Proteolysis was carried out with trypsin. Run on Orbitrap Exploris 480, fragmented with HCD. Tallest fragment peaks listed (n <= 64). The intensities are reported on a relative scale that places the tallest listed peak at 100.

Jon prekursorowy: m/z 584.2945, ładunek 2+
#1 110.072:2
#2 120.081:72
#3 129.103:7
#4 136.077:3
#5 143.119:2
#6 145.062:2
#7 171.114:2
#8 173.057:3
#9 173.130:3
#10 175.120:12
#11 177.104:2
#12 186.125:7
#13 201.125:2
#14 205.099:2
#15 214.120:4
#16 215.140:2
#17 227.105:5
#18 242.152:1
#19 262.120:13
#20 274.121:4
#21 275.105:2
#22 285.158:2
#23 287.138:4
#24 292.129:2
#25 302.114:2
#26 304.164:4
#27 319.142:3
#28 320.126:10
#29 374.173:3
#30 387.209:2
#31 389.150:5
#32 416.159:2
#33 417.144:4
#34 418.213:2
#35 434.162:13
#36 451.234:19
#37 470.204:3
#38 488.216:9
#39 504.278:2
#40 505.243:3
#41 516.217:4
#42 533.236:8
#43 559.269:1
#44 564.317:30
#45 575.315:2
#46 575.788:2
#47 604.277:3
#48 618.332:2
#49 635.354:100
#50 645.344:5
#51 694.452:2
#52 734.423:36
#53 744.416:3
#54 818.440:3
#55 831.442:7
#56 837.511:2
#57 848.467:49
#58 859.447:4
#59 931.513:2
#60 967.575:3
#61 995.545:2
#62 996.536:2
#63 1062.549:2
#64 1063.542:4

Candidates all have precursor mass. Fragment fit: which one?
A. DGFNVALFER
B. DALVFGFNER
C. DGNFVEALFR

Best fit: A
Matching b and y ions: 12 for A, 2 for B and 7 for C.

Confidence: 99%
What each peak is:
635.354: y5
120.081: imm(F)
848.467: y7
734.423: y6
564.317: y4
451.234: y3
262.120: internal FN
175.120: y1
320.126: b3
533.236: b5
831.442: y7-NH3
186.125: internal NV-CO
304.164: y2
214.120: internal NV
417.144: b4-NH3
516.217: b5-NH3
287.138: y2-NH3
173.057: b2
604.277: b6
505.243: a5
319.142: internal GFN
145.062: a2
302.114: b3-H2O
143.119: internal VA-CO
205.099: internal GF
995.545: y8
575.788: p-NH3²⁺
171.114: internal VA
416.159: b4-H2O
285.158: internal NVA
292.129: a3
177.104: internal GF-CO
618.332: y5-NH3
418.213: internal GFNV